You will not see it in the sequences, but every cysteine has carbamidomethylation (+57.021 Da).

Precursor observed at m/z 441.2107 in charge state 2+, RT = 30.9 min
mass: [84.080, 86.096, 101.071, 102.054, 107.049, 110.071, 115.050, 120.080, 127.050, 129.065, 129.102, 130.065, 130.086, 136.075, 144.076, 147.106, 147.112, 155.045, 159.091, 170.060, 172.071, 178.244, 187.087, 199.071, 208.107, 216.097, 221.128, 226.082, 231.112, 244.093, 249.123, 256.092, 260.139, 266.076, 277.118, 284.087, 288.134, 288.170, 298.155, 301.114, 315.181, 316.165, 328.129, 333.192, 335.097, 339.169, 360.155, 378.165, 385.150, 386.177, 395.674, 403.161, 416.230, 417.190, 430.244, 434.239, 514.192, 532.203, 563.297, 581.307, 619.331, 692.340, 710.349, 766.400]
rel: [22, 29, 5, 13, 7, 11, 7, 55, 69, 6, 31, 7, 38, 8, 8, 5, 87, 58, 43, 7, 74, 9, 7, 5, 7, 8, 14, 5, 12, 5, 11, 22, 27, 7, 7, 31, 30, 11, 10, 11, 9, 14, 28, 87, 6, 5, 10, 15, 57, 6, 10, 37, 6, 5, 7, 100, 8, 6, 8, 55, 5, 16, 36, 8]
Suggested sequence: GNEFTWK
Confidence: 99%
Molecular formula: C41H56N10O12
Precursor mass error: -1.2 ppm
Bond coverage: 5 of 6
Order not shown by the fragments: G1-N2
Peak assignments:
147.112: y1 +K
333.192: y2 +W
434.239: y3 +T
581.307: y4 +F
710.349: y5 +E
172.071: b2 +GN
301.114: b3 +E
129.102: y1-18
130.086: y1-17
315.181: y2-18
316.165: y2-17
416.230: y3-18
563.297: y4-18
692.340: y5-18
155.045: b2-17
284.087: b3-17
532.203: b5-17
144.076: a2
216.097: int NE-28
221.128: int FT-28
226.082: int NE-18
231.112: int FT-18
244.093: int NE
249.123: int FT
260.139: int TW-28
277.118: int EF
288.134: int TW
360.155: int EFT-18
378.165: int EFT
84.080: immonium K-17
102.054: immonium E
120.080: immonium F
159.091: immonium W

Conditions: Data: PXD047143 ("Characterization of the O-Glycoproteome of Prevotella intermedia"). Organism(s): Prevotella intermedia ATCC 25611 = DSM 20706. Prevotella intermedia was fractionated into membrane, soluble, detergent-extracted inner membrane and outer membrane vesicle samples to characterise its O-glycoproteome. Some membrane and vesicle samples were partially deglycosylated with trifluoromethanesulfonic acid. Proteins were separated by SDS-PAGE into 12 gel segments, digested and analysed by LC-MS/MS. The proteins were cleaved with trypsin. Instrument of acquisition: Orbitrap Fusion Lumos.